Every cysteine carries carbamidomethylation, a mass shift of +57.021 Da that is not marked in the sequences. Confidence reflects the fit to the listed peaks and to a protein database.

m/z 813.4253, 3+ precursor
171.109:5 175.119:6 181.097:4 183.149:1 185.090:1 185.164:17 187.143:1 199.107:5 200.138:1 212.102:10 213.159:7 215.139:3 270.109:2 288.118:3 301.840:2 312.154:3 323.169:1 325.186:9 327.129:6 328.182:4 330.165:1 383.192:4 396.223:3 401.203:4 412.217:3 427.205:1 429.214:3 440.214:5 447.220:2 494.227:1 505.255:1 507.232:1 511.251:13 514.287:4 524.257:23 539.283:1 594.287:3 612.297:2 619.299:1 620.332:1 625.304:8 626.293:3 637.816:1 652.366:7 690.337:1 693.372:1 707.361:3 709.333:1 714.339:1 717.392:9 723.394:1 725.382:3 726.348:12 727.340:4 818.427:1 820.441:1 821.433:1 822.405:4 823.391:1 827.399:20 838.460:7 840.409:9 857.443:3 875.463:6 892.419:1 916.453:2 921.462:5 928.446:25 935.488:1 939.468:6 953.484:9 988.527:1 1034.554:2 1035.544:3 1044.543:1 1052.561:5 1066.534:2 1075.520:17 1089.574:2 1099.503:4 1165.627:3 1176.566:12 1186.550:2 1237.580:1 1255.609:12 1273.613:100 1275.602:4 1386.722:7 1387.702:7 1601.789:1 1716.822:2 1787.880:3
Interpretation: LVDPNIADTLLPTFTTTTPHDR
P(correct): 99%
Close rivals: none
Intensity explained: 72%; Protein: Uncharacterized protein (SMACR_09936, A0A8S8Z9M6); Organism: Sordaria macrospora; Order not shown by the fragments: L1-V2, P4-N5, D8-T9, H20-D21
Fragment matches: y11 at 1273.613, y8 at 928.446, y4 at 524.257, y7 at 827.399, a2 at 185.164, y9 at 1075.520, internal PNIAD at 511.251, y6 at 726.348, y10 at 1176.566, y11-18 at 1255.609, internal PN at 212.102, internal PNI at 325.186, y5 at 625.304, b2 at 213.159, b6 at 652.366, internal DPN at 327.129, y1 at 175.119, b9 at 939.468, internal PT at 199.107, b10 at 1052.561, b9-18 at 921.462, internal DPNI at 440.214, internal PT-18 at 181.097, internal IADT at 401.203, b3 at 328.182, internal ADT at 288.118, b10-17 at 1035.544, internal TL at 215.139, b11 at 1165.627, internal PNIA at 396.223, internal VDP at 312.154, b10-18 at 1034.554, internal PTFT at 447.220, internal ADT-18 at 270.109, b20-17^2 at 1066.534, internal PNIADT at 612.297, b5 at 539.283, y4-17 at 507.232, y6-17 at 709.333, internal DTL at 330.165, internal TL-28 at 187.143, b7 at 723.394, y3 at 427.205

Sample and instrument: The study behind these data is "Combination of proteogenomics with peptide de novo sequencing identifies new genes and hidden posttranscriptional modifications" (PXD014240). The sample was prepared from Sordaria macrospora. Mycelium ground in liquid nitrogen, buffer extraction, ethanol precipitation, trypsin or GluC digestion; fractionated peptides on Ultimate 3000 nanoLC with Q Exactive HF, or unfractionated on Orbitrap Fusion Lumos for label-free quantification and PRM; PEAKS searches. Experimental condition: strain: R19027 (wild type); genotype: wild type; genome: PRJNA391581; material: mycelium; time: 7 days; medium: BMM liquid medium; method: trypsin digestion, pH 8. Digest: trypsin.